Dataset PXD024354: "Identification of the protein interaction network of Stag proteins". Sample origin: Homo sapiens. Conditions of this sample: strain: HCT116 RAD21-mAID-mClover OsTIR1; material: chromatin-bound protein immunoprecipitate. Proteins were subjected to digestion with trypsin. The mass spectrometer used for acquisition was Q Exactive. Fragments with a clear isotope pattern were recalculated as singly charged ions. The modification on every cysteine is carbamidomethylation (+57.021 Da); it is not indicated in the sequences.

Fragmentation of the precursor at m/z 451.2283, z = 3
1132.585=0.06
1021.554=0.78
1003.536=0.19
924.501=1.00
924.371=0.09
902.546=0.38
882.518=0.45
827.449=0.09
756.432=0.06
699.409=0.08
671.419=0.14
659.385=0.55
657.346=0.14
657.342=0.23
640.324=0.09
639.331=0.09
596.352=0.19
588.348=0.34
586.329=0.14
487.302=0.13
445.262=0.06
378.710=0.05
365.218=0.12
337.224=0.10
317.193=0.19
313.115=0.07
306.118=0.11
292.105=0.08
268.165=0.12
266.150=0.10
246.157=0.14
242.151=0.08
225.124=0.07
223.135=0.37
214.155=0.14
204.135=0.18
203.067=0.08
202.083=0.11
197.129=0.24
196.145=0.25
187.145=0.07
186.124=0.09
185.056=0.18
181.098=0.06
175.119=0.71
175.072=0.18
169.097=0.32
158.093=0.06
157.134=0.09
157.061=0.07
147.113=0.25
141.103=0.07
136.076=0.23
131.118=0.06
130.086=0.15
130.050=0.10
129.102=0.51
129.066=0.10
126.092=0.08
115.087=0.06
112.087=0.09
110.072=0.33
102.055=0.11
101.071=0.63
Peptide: DSQPPAVPDNRR
ID confidence: 99%
Elemental formula: C55H90N20O20; Theoretical neutral mass: 1350.6640 Da; Matched intensity: 42%; Bonds covered: 8 of 11; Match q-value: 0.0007; From protein: Pericentriolar material 1 protein (PCM1, Q15154); Position in protein: 355-366; Organism: Homo sapiens; Precursor neutral mass: 1350.663 Da; Stretches of unproven order: D1-S2, P8-D9, N10-R11
Peak labels:
1132.585=0.06 "y10-NH3+"
1021.554=0.78 "y9+"
1003.536=0.19 "y9-H2O+"
924.501=1.00 "y8+"
924.371=0.09 "unknown"
902.546=0.38 "unknown"
882.518=0.45 "unknown"
827.449=0.09 "y7+"
756.432=0.06 "unknown"
699.409=0.08 "unknown"
671.419=0.14 "unknown"
659.385=0.55 "unknown"
657.346=0.14 "unknown"
657.342=0.23 "y5+"
640.324=0.09 "unknown"
639.331=0.09 "y5-H2O+"
596.352=0.19 "unknown"
588.348=0.34 "unknown"
586.329=0.14 "unknown"
487.302=0.13 "unknown"
445.262=0.06 "y3+"
378.710=0.05 "y6++"
365.218=0.12 "internal PPAV"
337.224=0.10 "unknown"
317.193=0.19 "unknown"
313.115=0.07 "b3-H2O+"
306.118=0.11 "unknown"
292.105=0.08 "unknown"
268.165=0.12 "internal PAV"
266.150=0.10 "internal PPA"
246.157=0.14 "unknown"
242.151=0.08 "unknown"
225.124=0.07 "unknown"
223.135=0.37 "y3++"
214.155=0.14 "unknown"
204.135=0.18 "unknown"
203.067=0.08 "b2+"
202.083=0.11 "unknown"
197.129=0.24 "unknown"
196.145=0.25 "unknown"
187.145=0.07 "unknown"
186.124=0.09 "unknown"
185.056=0.18 "b2-H2O+"
181.098=0.06 "unknown"
175.119=0.71 "y1+"
175.072=0.18 "a2+"
169.097=0.32 "unknown"
158.093=0.06 "y1-NH3+"
157.134=0.09 "unknown"
157.061=0.07 "unknown"
147.113=0.25 "unknown"
141.103=0.07 "unknown"
136.076=0.23 "unknown"
131.118=0.06 "unknown"
130.086=0.15 "unknown"
130.050=0.10 "unknown"
129.102=0.51 "unknown"
129.066=0.10 "unknown"
126.092=0.08 "unknown"
115.087=0.06 "unknown"
112.087=0.09 "Imm-R-NH3"
110.072=0.33 "unknown"
102.055=0.11 "unknown"
101.071=0.63 "Imm-Q"